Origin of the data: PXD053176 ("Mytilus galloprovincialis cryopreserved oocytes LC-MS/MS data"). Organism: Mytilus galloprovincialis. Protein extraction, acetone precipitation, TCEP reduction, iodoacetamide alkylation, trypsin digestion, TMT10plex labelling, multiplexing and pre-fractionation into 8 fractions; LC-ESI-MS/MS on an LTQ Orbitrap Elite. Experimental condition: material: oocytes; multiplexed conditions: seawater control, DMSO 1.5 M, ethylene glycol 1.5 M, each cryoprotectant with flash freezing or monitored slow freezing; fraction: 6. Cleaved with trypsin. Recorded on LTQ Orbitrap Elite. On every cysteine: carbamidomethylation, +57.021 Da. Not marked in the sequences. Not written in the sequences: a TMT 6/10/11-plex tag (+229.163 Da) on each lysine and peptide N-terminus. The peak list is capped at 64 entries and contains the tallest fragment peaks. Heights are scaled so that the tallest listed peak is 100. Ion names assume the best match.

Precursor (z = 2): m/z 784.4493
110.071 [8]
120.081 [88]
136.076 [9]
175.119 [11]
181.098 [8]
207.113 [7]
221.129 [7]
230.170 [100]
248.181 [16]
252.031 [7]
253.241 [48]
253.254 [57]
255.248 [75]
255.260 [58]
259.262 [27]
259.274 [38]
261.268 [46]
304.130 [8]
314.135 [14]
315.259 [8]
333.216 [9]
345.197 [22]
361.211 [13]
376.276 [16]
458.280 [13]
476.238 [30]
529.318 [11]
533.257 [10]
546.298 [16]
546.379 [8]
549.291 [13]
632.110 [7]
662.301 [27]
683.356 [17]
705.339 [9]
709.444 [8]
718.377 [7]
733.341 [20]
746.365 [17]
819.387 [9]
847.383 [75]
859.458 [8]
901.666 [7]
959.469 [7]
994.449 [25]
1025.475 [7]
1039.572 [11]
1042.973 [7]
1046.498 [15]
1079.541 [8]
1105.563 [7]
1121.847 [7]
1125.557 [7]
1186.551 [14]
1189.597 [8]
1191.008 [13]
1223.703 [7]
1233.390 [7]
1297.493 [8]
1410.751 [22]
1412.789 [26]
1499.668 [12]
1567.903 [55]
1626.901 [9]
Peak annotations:
* 376.276 = y1
* 546.379 = y3
* 709.444 = y4
* 1039.572 = y7
* 1223.703 = y9
* 345.197 = b1
* 458.280 = b2
* 529.318 = b3
* 746.365 = b5
* 859.458 = b6
* 1079.541 = b8
* 718.377 = a5
* 136.076 = imm. Y
* 230.170 = cleaved tag
First choice: DLAGCIYGLK (prob. 0.90)
Modified residues: only the fixed ones
Molecular formula: C65[13C]8H120N14[15N]2O19S
Precursor error: -0.3 ppm
Explained intensity: 19%